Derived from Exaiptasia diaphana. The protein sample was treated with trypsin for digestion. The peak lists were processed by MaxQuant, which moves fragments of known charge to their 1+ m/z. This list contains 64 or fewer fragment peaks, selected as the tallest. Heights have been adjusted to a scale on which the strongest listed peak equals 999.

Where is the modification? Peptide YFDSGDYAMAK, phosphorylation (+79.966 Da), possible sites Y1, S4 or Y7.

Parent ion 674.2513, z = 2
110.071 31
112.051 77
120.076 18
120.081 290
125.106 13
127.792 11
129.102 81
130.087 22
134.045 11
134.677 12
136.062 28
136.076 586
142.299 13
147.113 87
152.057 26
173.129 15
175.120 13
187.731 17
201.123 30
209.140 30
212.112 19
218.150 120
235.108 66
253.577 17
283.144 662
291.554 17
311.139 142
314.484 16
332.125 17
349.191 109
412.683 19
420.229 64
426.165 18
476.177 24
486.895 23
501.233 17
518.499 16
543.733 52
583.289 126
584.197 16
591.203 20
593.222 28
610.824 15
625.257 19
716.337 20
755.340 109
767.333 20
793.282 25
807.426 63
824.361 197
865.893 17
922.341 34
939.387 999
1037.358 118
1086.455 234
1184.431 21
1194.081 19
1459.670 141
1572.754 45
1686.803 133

The modification resides on S4; written in full, YFDS(+79.97)GDYAMAK. Fits S4, not Y1: b2 at 311.139, y8 at 922.341 and y9 at 1037.358. ion(s): y5 at 583.289 and y7 at 755.340 | fits: S4 | does not fit: Y7.

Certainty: 99%
Ions assigned: 120.08 [immonium F] | 129.10 [y1-H2O] | 130.09 [y1-NH3] | 136.08 [immonium Y] | 147.11 [y1] | 201.12 [y2-NH3] | 218.15 [y2] | 235.11 [int YA] | 283.14 [a2] | 311.14 [b2] | 349.19 [y3] | 412.68 [y8-H3PO4^2] | 420.23 [y4] | 426.17 [b3] | 543.73 [y10-H3PO4^2] | 583.29 [y5] | 625.26 [parent-H3PO4^2] | 755.34 [y7] | 824.36 [y8-H3PO4] | 922.34 [y8] | 939.39 [y9-H3PO4] | 1037.36 [y9] | 1086.46 [y10-H3PO4] | 1184.43 [y10]